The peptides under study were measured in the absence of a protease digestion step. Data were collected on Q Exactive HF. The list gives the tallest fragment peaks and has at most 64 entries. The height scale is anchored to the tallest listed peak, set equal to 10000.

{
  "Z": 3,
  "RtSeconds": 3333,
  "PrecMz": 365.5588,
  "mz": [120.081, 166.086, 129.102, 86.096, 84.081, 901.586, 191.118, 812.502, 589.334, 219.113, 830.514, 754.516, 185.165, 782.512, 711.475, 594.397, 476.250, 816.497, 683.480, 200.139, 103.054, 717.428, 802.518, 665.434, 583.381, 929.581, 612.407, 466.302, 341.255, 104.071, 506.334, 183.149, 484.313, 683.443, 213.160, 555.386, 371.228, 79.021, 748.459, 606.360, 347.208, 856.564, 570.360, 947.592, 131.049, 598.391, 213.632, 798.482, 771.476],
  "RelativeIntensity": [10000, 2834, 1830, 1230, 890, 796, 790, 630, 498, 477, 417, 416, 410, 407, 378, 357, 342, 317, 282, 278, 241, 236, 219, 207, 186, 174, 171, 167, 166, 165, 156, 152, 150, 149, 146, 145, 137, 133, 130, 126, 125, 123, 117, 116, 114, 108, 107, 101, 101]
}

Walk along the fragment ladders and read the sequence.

The 3+ precursor at m/z 365.5588 corresponds to a neutral mass of 1093.655 Da.

y series, read from the C-terminus, beginning at water plus a proton (19.018):
y1 166.086: +147.068 = F
y 506.334: +340.248 = a stretch of undetermined residues
y 748.459: +242.125 = perhaps E + L/I, or K + N (order unknown)
y 947.592: +199.133 = perhaps A + K (order unknown)
What is left from the last y ion to MH+: 147.07 = F

The b ions, taken from the N-terminus, build up from a proton (1.007):
b2 219.113: +218.106 = perhaps A + F (order unknown)
b3 347.208: +128.095 = K
b4 476.250: +129.042 = E
b5 589.334: +113.084 = L/I
b6 717.428: +128.094 = K
b7 830.514: +113.086 = L/I
b8 929.581: +99.067 = V
The whole peptide (MH+ - H2O) lies 147.07 above the last b ion, matching F

Joining the ladders at b 219.113 and y 947.592: 71.04 = A

Result: FAKELKLVF, 1093.654 Da (calculated). Note that the steps do not separate L from I.

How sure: confident
Peak assignments: 166.086 [y1], 506.334 [y4], 748.459 [y6], 947.592 [y8], 219.113 [b2], 347.208 [b3], 476.250 [b4], 589.334 [b5], 717.428 [b6], 830.514 [b7], 929.581 [b8], 812.502 [b7-18], 191.118 [a2], 802.518 [a7], 901.586 [a8], 185.165 [int. LV-28], 200.139 [int. AK], 213.160 [int. LV], 341.255 [int. KLV], 371.228 [int. KEL], 484.313 [int. ELKL], 84.081 [imm K-17], 86.096 [imm L/I], 120.081 [imm F]